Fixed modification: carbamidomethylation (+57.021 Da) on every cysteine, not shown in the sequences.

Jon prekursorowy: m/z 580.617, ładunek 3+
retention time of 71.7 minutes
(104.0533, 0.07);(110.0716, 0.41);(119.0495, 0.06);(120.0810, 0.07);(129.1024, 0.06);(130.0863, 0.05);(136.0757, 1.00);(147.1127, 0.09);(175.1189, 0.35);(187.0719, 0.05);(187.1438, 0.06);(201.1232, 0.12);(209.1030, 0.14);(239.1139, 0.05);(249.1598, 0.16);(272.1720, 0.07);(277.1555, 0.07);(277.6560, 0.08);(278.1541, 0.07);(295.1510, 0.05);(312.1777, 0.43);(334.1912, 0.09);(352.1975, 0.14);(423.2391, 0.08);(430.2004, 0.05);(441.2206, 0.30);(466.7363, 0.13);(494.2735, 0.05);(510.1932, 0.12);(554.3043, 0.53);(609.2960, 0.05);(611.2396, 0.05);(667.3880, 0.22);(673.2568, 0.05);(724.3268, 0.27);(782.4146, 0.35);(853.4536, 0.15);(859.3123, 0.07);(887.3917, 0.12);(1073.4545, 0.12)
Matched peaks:
* 110.07 = imm H
* 136.08 = imm Y
* 175.12 = y1
* 187.07 = int. AD
* 187.14 = a2
* 209.10 = int. HA
* 239.11 = int. TH
* 277.66 = y4(2+)
* 295.15 = y2-NH3
* 312.18 = y2
* 334.19 = b3-H2O
* 352.20 = b3
* 423.24 = b4
* 441.22 = y3
* 494.27 = b5
* 554.30 = y4
* 609.30 = b6
* 667.39 = y5
* 724.33 = b7
* 782.41 = y6
* 853.45 = y7
* 887.39 = b8
* 1073.45 = b10
Peptide: LTHAADDYADILEHR
Assignment confidence: very high, 99%
Not ruled out: none close
Calculated monoisotopic mass: 1738.8275 Da
Matched intensity: 79%
Protein match: Fibronectin type-III domain-containing protein (CHLRE_08g383101v5, A0A2K3DI75)
Position in protein: 64-78
Species: Chlamydomonas reinhardtii
Precursor neutral mass: 1738.829 Da

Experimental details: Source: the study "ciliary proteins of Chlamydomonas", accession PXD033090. The material is from Chlamydomonas reinhardtii. Conditions of this sample: strain: 21gr (CC-1690, mt+); genotype: wild type; material: cilia. Peptides were produced with trypsin as the protease. MS/MS on Q Exactive HF, fragmentation by HCD.